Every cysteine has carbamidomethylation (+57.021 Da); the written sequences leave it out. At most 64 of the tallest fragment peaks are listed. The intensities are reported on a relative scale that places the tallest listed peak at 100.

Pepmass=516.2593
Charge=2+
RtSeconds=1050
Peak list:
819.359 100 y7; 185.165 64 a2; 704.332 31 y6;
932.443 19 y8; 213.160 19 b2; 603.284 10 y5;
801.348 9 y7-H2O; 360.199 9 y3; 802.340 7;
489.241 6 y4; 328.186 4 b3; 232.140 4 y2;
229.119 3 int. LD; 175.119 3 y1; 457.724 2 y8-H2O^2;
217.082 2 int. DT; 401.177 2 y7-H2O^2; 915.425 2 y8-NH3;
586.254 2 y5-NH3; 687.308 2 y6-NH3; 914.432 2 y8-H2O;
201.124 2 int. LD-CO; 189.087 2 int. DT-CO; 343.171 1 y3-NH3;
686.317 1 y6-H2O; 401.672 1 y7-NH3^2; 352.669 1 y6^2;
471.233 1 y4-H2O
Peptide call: VLDTNEQGR [confident]
Modified residues: none | Precursor mass error: -0.3 ppm | Intensity explained: 98% | Backbone bonds with an ion: 8 of 8 | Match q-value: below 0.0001 | From protein: Complement component C9 (A0A8C4F532) | Neutral mass: 1030.504 Da

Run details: The analysed material came from Dicentrarchus labrax. Sample conditions: material: blood serum. Digestion of the proteins employed trypsin. The experiment used Orbitrap Exploris 480 as its mass spectrometer.